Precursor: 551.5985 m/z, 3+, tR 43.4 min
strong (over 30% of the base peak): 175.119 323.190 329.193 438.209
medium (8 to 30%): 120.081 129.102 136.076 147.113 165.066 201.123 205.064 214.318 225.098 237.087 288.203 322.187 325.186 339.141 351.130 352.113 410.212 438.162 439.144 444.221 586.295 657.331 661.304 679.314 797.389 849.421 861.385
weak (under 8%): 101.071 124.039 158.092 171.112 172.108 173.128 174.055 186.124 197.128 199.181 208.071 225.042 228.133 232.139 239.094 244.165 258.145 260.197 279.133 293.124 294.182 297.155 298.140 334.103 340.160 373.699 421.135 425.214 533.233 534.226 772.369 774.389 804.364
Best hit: no reliable match
Observed mass: 1651.774 Da

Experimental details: The sample was digested using trypsin. Instrument used: Q Exactive HF.